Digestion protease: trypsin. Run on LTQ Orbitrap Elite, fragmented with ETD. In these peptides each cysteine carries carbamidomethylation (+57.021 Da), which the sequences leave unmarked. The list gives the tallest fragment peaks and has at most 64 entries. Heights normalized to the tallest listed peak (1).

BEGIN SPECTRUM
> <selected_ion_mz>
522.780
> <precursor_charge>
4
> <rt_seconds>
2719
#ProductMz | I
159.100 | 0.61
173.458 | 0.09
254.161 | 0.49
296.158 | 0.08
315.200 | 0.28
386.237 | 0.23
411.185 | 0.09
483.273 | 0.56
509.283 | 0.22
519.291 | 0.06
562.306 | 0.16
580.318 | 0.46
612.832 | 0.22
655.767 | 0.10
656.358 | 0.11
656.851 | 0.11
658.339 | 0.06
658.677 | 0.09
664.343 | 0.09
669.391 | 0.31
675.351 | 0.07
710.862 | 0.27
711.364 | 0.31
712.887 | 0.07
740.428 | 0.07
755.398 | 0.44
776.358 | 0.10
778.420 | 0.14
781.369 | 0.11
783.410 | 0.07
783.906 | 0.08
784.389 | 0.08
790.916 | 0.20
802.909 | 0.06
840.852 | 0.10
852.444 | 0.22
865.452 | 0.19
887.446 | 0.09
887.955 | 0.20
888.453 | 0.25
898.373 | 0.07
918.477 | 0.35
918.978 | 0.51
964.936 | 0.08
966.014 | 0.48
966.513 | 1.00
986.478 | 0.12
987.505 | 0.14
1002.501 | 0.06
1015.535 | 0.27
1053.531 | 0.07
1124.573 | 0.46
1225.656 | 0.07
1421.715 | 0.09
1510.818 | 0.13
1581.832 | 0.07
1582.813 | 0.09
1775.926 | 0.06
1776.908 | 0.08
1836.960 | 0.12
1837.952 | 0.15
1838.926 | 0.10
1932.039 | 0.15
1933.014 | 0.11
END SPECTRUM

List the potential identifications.
VHAPSATPSTSAQPASPVARR (confidence 0.99)

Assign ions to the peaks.
159.100 -> z1+; 254.161 -> c2+; 315.200 -> z2+; 386.237 -> z3+; 483.273 -> z9++; 509.283 -> c5+; 562.306 -> z11++; 580.318 -> c6+; 612.832 -> z12++; 658.339 -> z20+++; 658.677 -> z20+++ iso1; 669.391 -> z6+; 710.862 -> c15++; 711.364 -> c15++ iso1; 740.428 -> z7+; 755.398 -> z15++; 778.420 -> c8+; 790.916 -> z16++; 802.909 -> c17++; 852.444 -> c18++; 865.452 -> c9+; 887.955 -> c19++; 888.453 -> c19++ iso1; 918.477 -> z19++; 918.978 -> z19++ iso1; 966.014 -> c20++; 966.513 -> c20++ iso1; 1053.531 -> c11+; 1124.573 -> c12+; 1225.656 -> z12+H+; 1581.832 -> z16+H+; 1836.960 -> z19+H+; 1837.952 -> z19+H+ iso1

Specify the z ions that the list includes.
z1, z2, z3, z6, z7, z9, z11, z12, z15, z16, z19 and z20.

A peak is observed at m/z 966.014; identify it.
At m/z 966.014 the ion is c20++, which denotes the first 20 residues (VHAPSATPSTSAQPASPVAR), charge 2+.

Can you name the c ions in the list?
c2, c5, c6, c8, c9, c11, c12, c15, c17, c18, c19 and c20.